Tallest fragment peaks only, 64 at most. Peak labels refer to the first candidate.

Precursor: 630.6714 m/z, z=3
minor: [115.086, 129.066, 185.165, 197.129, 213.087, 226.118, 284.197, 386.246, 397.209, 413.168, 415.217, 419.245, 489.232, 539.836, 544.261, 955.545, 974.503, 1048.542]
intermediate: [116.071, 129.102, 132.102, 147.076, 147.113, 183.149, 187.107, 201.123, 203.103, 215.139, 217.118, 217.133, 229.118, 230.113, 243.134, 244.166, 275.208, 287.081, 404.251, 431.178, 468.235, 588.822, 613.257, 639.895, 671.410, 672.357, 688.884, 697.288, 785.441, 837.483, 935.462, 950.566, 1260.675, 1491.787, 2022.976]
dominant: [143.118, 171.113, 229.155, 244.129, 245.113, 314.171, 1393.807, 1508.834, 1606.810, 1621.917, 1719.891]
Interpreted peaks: 1621.917 = y15-H3PO4 | 1606.810 = y14 | 1508.834 = y14-H3PO4 | 1719.891 = y15 | 143.118 = a2 | 171.113 = b2 | 1393.807 = y13-H3PO4 | 129.102 = y1-H2O | 1491.787 = y13 | 837.483 = y8-H3PO4 | 935.462 = y8 | 229.118 = int(ID) | 468.235 = y8++ | 639.895 = y12-H3PO4++ | 671.410 = y6 | 688.884 = y12++ | 147.113 = y1 | 201.123 = int(SI) | 588.822 = y10++ | 275.208 = y2 | 404.251 = y3 | 431.178 = int(IDDS) | 950.566 = y9-H3PO4 | 419.245 = y8-H3PO4++ | 1048.542 = y9 | 284.197 = b3 | 386.246 = y3-H2O | 397.209 = int(PAVE) | 955.545 = b9 | 539.836 = y10-H3PO4++
Peptide: AVIDDSIKIPS(ph)PAVEKK
Chance of being right: 99%
Elemental formula: C81H141N20O29P; Calculated mass: 1888.9911 Da; Intensity explained: 63%; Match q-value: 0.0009; From protein: Uncharacterized protein (A0A913WV93); Protein positions: 398-414; Protein's organism: Exaiptasia diaphana

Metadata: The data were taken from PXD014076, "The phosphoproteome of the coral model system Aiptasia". Organism(s): Exaiptasia diaphana. Sample details: material: whole anemones; extract: TiO2 phosphopeptide enrichment after high pH fractionation. Protein digestion was performed with trypsin. Note that fragments of known charge are reported as if singly charged.